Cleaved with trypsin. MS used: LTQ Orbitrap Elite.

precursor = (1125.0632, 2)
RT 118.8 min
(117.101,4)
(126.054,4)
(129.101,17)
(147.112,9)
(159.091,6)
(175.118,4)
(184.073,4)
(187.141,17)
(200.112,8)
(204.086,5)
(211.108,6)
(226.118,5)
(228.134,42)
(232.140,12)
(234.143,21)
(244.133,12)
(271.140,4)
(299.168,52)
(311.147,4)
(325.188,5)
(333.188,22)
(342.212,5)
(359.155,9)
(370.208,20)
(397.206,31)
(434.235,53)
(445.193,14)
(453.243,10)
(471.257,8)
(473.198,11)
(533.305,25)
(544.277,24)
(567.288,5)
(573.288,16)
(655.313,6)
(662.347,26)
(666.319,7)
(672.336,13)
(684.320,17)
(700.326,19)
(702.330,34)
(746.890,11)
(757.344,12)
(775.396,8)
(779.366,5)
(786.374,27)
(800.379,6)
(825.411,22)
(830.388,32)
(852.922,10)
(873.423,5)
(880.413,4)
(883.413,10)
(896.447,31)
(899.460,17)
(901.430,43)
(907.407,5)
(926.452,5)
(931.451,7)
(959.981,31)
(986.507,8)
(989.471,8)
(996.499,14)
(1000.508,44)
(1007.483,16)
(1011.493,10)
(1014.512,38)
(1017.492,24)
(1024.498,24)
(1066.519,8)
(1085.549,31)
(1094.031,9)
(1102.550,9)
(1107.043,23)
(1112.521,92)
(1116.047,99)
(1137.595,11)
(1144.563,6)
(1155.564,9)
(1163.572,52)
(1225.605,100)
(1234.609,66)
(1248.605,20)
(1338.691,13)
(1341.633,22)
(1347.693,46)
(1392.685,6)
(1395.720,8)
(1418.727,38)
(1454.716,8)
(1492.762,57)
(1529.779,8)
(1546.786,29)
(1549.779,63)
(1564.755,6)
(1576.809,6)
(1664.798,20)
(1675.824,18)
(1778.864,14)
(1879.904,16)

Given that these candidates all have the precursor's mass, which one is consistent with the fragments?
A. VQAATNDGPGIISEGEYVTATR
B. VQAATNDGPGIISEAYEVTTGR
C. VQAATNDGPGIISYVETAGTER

B
Ion types: b and y; matched: 22 for A, 28 for B and 21 for C.

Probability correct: 0.90
Ions assigned: 175.118 -> y(1); 211.108 -> b(2)-NH3; 228.134 -> b(2); 232.140 -> y(2); 271.140 -> int(QAA); 299.168 -> b(3); 325.188 -> int(GPGI); 333.188 -> y(3); 342.212 -> a(4); 370.208 -> b(4); 434.235 -> y(4); 453.243 -> b(5)-H2O; 471.257 -> b(5); 533.305 -> y(5); 567.288 -> b(6)-H2O; 662.347 -> y(6); 700.326 -> b(7); 746.890 -> y(14)^2; 757.344 -> b(8); 775.396 -> y(15)^2; 825.411 -> y(7); 896.447 -> y(8); 931.451 -> y(18)-H2O^2; 1007.483 -> b(11)-NH3; 1011.493 -> y(20)^2; 1024.498 -> b(11); 1066.519 -> y(21)-H2O^2; 1112.521 -> y(10); 1116.047 -> p-H2O^2; 1137.595 -> b(12); 1225.605 -> y(11); 1338.691 -> y(12); 1395.720 -> y(13); 1492.762 -> y(14); 1549.779 -> y(15); 1664.798 -> y(16); 1778.864 -> y(17); 1879.904 -> y(18)